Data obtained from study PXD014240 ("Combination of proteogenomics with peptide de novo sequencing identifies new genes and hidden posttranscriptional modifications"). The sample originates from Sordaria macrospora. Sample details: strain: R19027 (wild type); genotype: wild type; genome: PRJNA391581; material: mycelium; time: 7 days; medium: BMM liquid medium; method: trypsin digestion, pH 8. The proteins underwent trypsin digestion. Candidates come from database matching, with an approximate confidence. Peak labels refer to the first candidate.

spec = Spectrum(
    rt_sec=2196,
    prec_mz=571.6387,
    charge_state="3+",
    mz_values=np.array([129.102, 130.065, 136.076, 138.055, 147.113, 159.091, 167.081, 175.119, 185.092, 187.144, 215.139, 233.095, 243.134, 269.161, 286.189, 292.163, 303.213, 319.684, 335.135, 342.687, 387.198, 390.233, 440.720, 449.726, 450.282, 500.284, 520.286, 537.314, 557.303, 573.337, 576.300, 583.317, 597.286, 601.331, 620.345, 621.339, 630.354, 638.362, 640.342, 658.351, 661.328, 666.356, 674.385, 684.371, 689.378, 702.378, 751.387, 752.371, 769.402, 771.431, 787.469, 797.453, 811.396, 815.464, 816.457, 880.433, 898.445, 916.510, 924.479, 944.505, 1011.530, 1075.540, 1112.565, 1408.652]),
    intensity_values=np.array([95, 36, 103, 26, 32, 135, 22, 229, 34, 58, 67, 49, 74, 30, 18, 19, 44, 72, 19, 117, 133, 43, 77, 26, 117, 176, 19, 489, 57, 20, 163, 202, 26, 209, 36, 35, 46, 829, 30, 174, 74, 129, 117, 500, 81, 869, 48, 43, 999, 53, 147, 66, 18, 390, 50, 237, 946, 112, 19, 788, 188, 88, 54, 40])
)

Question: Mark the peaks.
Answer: 175.119 -> y1 | 187.144 -> internal-LT-CO | 215.139 -> internal-LT | 233.095 -> internal-MT | 243.134 -> internal-EL | 269.161 -> y4²⁺ | 286.189 -> y2-NH3 | 292.163 -> b5-H2O²⁺ | 303.213 -> y2 | 319.684 -> y5²⁺ | 342.687 -> b6-H2O²⁺ | 387.198 -> b3 | 440.720 -> y7-H2O²⁺ | 449.726 -> y7²⁺ | 450.282 -> y3 | 500.284 -> b4 | 520.286 -> y4-NH3 | 537.314 -> y4 | 573.337 -> a5 | 583.317 -> b5-H2O | 601.331 -> b5 | 620.345 -> y5-H2O | 621.339 -> y5-NH3 | 638.362 -> y5 | 674.385 -> a6 | 684.371 -> b6-H2O | 702.378 -> b6 | 751.387 -> y6-H2O | 752.371 -> y6-NH3 | 769.402 -> y6 | 787.469 -> a7 | 797.453 -> b7-H2O | 815.464 -> b7 | 880.433 -> y7-H2O | 898.445 -> y7 | 916.510 -> a8 | 944.505 -> b8 | 1011.530 -> y8 | 1075.540 -> b9

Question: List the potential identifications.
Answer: RTELTTLEMTSFKR
Assignment confidence: firm, 99%

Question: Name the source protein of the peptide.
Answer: Heterokaryon incompatibility domain-containing protein (SMACR_08522, A0A8S8ZHQ2), residues 614 to 627.

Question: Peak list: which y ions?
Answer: y1, y2, y3, y4, y5, y6, y7 and y8.

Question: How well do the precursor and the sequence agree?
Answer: The calculated m/z is 571.6382, so the error is +0.9 ppm.